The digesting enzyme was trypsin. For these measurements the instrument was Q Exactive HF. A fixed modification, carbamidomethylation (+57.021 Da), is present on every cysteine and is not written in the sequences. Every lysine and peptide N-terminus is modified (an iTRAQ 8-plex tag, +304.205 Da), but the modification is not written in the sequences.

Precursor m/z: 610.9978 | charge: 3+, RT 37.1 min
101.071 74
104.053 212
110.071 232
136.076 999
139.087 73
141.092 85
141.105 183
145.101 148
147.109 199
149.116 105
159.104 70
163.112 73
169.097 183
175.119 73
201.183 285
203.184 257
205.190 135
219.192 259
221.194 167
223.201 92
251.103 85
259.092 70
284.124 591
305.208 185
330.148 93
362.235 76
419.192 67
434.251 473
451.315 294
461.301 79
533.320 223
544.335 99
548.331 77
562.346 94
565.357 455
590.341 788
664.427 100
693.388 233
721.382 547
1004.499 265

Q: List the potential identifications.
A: EVGMPADYVNK 99%

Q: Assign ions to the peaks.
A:
  136.08 Y immonium
  590.34 b3
  284.12 int. PAD
  721.38 b4
  434.25 b1
  565.36 y2
  451.32 y1
  1004.50 b7
  693.39 a4
  533.32 b2
  104.05 M immonium
  305.21 whole tag
  169.10 int. PA
  664.43 y3
  562.35 a3
  548.33 y2-NH3